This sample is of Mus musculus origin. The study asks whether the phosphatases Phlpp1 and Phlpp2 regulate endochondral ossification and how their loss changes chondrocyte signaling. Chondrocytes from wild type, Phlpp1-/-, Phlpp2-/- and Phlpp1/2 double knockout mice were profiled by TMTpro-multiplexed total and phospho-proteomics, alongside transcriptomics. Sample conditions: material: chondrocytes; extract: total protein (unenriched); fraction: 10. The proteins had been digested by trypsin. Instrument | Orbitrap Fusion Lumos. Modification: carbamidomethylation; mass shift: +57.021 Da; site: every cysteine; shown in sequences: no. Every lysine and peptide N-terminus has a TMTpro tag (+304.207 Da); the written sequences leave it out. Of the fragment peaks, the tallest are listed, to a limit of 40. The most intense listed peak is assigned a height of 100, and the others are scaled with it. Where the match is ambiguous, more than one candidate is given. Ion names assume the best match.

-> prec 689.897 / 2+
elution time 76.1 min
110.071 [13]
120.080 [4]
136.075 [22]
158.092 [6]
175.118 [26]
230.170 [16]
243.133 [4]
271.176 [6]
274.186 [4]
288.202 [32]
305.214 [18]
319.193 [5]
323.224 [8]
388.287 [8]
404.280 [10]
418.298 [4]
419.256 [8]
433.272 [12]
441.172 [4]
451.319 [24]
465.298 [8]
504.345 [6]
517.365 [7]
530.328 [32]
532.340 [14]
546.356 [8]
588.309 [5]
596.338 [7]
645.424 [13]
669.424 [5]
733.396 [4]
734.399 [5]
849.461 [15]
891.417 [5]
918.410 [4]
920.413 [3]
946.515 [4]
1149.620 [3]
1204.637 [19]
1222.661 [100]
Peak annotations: y1 +R at 175.118; y2 +L at 288.202; y4 +LE at 530.328; y8 at 946.515; b1 +Q at 433.272; b2 +L at 546.356; b5 +STD at 849.461; y1-NH3 at 158.092; y2-NH3 at 271.176; intact tag at 305.214
Suggested sequence: QLSTDLELR [confident]
PTMs: only the fixed ones | Chemical formula: C53[13C]7H104N14[15N]2O20 | Intensity explained: 32% | Bond coverage: 5 of 8 | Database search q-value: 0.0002 | From protein: Early endosome antigen 1 (Eea1, Q8BL66) | Protein's organism: Mus musculus | Precursor neutral mass: 1377.779 Da